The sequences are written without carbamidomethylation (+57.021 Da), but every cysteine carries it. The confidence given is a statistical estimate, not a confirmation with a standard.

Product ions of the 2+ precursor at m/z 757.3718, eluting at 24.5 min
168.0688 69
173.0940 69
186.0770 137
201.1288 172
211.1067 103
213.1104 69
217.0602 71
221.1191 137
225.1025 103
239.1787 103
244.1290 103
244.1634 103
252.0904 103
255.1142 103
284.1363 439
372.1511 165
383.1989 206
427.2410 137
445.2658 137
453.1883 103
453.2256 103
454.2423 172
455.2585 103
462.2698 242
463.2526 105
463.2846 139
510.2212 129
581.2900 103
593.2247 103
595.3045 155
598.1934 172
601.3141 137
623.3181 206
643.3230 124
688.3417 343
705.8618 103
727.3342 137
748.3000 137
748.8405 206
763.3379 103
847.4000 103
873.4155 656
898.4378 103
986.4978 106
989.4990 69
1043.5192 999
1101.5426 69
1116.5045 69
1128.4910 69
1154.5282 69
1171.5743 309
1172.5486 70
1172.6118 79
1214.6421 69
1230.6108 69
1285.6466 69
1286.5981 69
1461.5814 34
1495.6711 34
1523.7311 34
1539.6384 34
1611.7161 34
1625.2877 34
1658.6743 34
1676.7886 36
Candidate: EVNGAGINASFAVHQ (prob. 99%)
Molecular formula: C65H100N20O22; Theoretical neutral mass: 1512.7321 Da; Error: -2.0 ppm; Share of listed intensity explained: 45%; Bond coverage: 10 of 14; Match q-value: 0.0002; Measured neutral mass: 1512.729 Da; Termini: one end was not made by the enzyme; Residues the ladder does not order: E1-V2, G4-A5, N8-A9, H14-Q15
Annotation:
211.1067 → b(2)-18
284.1363 → y(2)
383.1989 → y(3)
454.2423 → y(4)
510.2212 → b(6)-18
601.3141 → y(5)
623.3181 → b(7)-18
643.3230 → y(13)^2
688.3417 → y(6)
873.4155 → y(8)
986.4978 → y(9)
1043.5192 → y(10)
1171.5743 → y(12)
1230.6108 → b(13)
1285.6466 → y(13)

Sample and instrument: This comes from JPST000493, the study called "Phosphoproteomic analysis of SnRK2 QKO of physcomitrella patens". The sample: organism: Physcomitrella patens. Proteins were proteolysed with trypsin. Acquisition was done on TripleTOF 5600.